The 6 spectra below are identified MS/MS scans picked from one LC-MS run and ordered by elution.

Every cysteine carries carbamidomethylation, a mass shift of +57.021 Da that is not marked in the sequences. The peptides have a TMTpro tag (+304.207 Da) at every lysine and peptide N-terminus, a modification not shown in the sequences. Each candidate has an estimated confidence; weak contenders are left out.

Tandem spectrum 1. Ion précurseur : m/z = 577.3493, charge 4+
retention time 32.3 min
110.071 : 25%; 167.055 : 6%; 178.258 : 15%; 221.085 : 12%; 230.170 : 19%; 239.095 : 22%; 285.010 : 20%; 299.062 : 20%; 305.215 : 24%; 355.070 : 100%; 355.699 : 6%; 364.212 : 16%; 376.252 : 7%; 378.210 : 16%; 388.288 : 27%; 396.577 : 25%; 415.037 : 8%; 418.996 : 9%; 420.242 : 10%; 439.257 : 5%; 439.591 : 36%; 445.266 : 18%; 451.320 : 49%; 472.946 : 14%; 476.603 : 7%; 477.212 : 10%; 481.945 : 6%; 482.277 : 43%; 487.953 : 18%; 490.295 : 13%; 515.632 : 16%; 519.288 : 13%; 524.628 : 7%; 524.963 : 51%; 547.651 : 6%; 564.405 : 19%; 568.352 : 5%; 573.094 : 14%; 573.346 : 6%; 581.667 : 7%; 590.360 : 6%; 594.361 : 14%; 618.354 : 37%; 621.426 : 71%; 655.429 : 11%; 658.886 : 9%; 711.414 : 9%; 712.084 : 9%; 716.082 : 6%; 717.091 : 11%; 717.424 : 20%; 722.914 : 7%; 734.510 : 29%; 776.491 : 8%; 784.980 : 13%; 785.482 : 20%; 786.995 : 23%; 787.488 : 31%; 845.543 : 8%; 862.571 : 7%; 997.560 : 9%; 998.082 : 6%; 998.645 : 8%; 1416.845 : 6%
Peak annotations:
621.426 → y3
524.963 → b8+++
451.320 → y1
482.277 → b7+++
618.354 → b3
439.591 → b6+++
734.510 → y4
110.071 → imm H
396.577 → b5+++
305.215 → whole tag
564.405 → y2
378.210 → b4++
594.361 → b5++
573.094 → prec-NH3++++
490.295 → b2
658.886 → b6++
776.491 → y8++
845.543 → y5-NH3
722.914 → b7++
581.667 → b10+++
376.252 → b1
862.571 → y5
590.360 → a3
573.346 → prec-NH3++++ 13C
Candidates:
#1 ANQHKEQQLGLK: very high, 99%
Modifications: only the fixed ones
Formula: C83[13C]21H175N23[15N]6O28

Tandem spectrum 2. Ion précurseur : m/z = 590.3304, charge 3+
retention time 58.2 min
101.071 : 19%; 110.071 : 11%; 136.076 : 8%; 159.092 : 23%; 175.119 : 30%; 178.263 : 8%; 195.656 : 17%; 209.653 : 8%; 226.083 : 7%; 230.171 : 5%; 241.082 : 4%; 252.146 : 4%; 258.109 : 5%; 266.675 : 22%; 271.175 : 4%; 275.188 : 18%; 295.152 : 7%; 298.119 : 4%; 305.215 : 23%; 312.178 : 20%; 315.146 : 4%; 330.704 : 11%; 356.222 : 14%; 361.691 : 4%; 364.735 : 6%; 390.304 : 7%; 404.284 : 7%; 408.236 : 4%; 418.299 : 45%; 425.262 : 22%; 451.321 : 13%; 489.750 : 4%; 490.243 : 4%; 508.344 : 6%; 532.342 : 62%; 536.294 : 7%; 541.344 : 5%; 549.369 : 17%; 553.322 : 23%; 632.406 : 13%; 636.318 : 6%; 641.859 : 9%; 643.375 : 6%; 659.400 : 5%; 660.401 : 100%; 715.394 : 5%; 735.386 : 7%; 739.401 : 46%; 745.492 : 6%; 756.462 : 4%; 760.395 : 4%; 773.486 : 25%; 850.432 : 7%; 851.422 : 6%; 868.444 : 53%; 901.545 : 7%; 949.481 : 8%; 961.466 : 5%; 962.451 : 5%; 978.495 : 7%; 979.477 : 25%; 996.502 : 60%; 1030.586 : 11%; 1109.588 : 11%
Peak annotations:
660.401 → b3
532.342 → b2
996.502 → y7
868.444 → y6
739.401 → y5
418.299 → b1
175.119 → y1
979.477 → y7-NH3
773.486 → b4
553.322 → y4
305.215 → whole tag
159.092 → imm W
425.262 → y3
312.178 → y2
101.071 → imm Q
632.406 → a3
110.071 → imm H
1030.586 → b6
1109.588 → y8
901.545 → b5
850.432 → y6-H2O
978.495 → y7-H2O
295.152 → y2-NH3
536.294 → y4-NH3
390.304 → a1
643.375 → b3-NH3
851.422 → y6-NH3
745.492 → a4
258.109 → internal QE
490.243 → y7-NH3++
408.236 → y3-NH3
361.691 → y5-NH3++
315.146 → internal WQ
756.462 → b4-NH3
489.750 → y7-H2O++
Candidates:
#1 LNQLQEWQLHR: very high, 99%
Modifications: only the fixed ones
Formula: C73[13C]7H126N22[15N]2O21

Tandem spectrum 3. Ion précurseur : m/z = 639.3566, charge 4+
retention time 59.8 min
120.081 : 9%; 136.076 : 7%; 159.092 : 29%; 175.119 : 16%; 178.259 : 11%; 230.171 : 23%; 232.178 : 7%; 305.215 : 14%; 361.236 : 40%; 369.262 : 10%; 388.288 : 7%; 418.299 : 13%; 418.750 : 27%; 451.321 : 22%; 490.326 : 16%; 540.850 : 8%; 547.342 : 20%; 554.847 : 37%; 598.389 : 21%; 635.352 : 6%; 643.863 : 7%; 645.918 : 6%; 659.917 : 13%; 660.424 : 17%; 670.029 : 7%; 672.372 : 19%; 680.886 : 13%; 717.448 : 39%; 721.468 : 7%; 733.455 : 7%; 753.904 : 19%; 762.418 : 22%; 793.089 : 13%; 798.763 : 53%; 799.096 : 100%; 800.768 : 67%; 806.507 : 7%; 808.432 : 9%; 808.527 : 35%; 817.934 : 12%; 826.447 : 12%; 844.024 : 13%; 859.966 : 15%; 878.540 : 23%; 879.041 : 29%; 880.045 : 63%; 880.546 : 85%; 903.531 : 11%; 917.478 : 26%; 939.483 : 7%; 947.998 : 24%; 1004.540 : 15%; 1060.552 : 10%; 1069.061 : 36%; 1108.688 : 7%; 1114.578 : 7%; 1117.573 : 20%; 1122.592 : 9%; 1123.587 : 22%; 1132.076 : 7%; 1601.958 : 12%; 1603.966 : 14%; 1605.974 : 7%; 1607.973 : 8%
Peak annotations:
361.236 → y3++
717.448 → b4
1069.061 → y15++
159.092 → imm W
418.750 → y4++
917.478 → b13++
947.998 → y13++
762.418 → y10++
547.342 → b2
672.372 → y9-NH3++
753.904 → y10-NH3++
660.424 → b3
175.119 → y1
1004.540 → y14++
859.966 → b12++
305.215 → whole tag
418.299 → b1
680.886 → y9++
826.447 → y11++
817.934 → y11-NH3++
903.531 → b5
1060.552 → y15-NH3++
136.076 → imm Y
670.029 → y14+++
643.863 → y8-NH3++
939.483 → y13-NH3++
721.468 → y3
Candidates:
#1 IELGWQYGPVRDDNKR: very high, 99%
Modifications: only the fixed ones
Formula: C102[13C]14H182N28[15N]4O32

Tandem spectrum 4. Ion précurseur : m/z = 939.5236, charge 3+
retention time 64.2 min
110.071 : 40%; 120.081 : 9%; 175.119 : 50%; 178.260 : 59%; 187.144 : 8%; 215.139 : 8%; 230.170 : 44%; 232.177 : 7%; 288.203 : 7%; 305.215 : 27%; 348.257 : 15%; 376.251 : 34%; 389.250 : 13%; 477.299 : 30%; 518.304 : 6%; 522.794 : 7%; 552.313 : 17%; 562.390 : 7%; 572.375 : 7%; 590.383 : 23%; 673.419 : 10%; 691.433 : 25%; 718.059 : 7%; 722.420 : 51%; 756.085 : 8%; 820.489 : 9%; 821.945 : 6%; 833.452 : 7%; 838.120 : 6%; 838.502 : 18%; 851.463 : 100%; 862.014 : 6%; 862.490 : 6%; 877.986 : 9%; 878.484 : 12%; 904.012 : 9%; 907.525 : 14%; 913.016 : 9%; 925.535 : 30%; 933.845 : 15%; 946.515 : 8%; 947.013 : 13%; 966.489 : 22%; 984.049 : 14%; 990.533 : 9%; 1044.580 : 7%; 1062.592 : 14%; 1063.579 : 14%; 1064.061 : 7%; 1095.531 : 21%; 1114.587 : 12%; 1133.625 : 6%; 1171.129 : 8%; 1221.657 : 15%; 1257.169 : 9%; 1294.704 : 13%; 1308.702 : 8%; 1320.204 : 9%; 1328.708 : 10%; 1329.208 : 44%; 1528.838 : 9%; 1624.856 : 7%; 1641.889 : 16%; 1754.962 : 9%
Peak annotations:
851.463 → y7
722.420 → y6
175.119 → y1
110.071 → imm H
376.251 → b1
477.299 → b2
925.535 → b6
305.215 → whole tag
691.433 → b4
590.383 → b3
966.489 → y8
1095.531 → y9
838.502 → b5
552.313 → y4
1641.889 → y11
348.257 → a1
933.845 → prec-NH3+++
907.525 → b6-H2O
1062.592 → b7
389.250 → y3
947.013 → y13++ 13C
878.484 → y12++ 13C
673.419 → b4-H2O
820.489 → b5-H2O
1754.962 → y12
877.986 → y12++
120.081 → imm F
215.139 → internal TL
187.144 → internal TL-CO
946.515 → y13++
833.452 → y7-H2O
522.794 → b7-H2O++
288.203 → y2
562.390 → a3
1044.580 → b7-H2O
572.375 → b3-H2O
1624.856 → y11-NH3
Candidates:
#1 ATLTFSHLNKEDEGLYTIR: very high, 99%
Modifications: only the fixed ones
Formula: C114[13C]14H204N28[15N]4O38

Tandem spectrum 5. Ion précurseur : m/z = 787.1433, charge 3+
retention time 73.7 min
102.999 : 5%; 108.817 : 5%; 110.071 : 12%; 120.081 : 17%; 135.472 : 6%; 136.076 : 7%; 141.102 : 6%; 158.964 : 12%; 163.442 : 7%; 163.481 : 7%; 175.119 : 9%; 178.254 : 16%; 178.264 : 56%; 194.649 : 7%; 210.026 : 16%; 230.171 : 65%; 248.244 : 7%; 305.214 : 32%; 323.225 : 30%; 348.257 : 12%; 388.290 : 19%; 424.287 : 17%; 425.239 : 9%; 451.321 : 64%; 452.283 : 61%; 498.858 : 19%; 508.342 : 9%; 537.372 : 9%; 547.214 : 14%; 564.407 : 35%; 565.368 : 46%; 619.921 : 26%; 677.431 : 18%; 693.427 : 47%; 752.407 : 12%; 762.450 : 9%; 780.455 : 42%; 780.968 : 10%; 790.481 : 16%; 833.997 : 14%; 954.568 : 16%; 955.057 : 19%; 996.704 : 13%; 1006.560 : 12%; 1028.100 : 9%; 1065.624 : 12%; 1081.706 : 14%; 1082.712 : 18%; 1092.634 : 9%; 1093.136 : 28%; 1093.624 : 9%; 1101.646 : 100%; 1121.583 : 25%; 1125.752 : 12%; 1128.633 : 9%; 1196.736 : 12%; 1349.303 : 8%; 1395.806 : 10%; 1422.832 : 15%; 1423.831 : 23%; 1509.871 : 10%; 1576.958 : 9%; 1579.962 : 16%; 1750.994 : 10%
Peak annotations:
451.321 → y1
452.283 → b1
693.427 → b3
565.368 → b2
780.455 → b4
564.407 → y2
305.214 → whole tag
619.921 → y5++
1121.583 → b7
955.057 → b11++
498.858 → y3++
677.431 → y6++
424.287 → a1
120.081 → imm F
790.481 → y8++
1579.962 → y8
954.568 → y11++
833.997 → y9++
996.704 → y3
1125.752 → y4
1006.560 → b6
762.450 → b4-H2O
537.372 → a2
Candidates:
#1 FIQSPEDLEKLK: very high, 99%
Modifications: only the fixed ones
Formula: C90[13C]21H182N18[15N]6O30

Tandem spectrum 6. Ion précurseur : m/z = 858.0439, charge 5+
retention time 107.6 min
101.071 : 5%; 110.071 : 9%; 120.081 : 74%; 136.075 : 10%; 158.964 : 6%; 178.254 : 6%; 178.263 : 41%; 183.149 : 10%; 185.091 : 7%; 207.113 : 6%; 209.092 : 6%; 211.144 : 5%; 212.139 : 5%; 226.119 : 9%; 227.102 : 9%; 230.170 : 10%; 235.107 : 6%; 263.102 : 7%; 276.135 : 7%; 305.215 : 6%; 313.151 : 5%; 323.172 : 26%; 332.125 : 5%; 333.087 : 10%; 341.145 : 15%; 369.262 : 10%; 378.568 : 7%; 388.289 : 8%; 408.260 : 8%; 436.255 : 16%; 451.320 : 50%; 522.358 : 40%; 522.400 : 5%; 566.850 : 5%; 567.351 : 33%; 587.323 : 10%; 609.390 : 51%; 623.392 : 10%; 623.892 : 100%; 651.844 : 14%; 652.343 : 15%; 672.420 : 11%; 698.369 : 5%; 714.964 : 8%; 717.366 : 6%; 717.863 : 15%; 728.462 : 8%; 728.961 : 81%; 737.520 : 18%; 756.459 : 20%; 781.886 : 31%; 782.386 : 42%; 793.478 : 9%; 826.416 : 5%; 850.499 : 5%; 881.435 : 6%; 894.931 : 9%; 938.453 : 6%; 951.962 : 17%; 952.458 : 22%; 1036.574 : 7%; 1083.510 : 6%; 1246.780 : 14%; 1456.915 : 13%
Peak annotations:
623.892 → b6++
728.961 → b8++
120.081 → imm F
609.390 → y3
451.320 → y1
522.358 → y2
567.351 → b5++
323.172 → internal PPQ
756.459 → y4
737.520 → b1
436.255 → internal LPPQ
1246.780 → b6
1456.915 → b8
672.420 → b7++
333.087 → internal CGD
183.149 → internal IP-CO
136.075 → imm Y
369.262 → b1++
226.119 → internal PQ
263.102 → internal DF
207.113 → internal SF-CO
305.215 → whole tag
235.107 → internal SF
211.144 → internal IP
101.071 → imm Q
Candidates:
#1 KPQNGIPLPPQIFNEEQYCGDFDSFFSAK: high, 90%
Modifications: only the fixed ones
Formula: C178[13C]21H296N40[15N]6O56S

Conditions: Derived from Mus musculus. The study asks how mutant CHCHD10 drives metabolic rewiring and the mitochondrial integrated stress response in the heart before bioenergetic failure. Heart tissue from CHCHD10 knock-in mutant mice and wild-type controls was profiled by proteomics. The sample: material: heart. Peptides were generated by digestion with trypsin. Fragmentation was carried out by HCD, with Orbitrap Fusion Lumos as the instrument.